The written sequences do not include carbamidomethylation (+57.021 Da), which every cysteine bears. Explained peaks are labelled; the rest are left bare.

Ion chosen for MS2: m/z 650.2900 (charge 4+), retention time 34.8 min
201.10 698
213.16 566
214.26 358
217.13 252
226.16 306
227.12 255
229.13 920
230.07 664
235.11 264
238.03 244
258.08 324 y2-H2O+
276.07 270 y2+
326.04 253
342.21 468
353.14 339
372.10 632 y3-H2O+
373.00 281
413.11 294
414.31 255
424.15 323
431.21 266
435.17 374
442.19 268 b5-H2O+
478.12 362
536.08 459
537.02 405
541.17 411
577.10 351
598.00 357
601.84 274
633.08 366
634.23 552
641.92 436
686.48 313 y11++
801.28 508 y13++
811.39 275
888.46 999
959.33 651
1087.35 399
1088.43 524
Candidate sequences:
* ETASAVYM[Oxidation]ENDNADLHFHFNQ[Deamidated]K	doubtful, 30%
* ETASAVYM[Oxidation]ENDNADLHFHFN[Deamidated]QK	doubtful, 25%
* ETASAVYM[Oxidation]ENDNADLHFHFNQK via the M+1 peak	doubtful, 15%
* ETASAVYM[Oxidation]ENDN[Deamidated]ADLHFHFNQK	doubtful, 5%

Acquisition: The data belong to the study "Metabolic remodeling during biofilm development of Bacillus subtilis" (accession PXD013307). Sample: Bacillus subtilis subsp. subtilis NCIB 3610 = ATCC 6051 = DSM 10. The sample: strain: NCIB 3610; material: pellicle biofilm cells; time: 32 h. The digest was prepared with trypsin. Fragmentation mode: HCD. Fragments were measured at unit resolution, so match them within 0.5 m/z.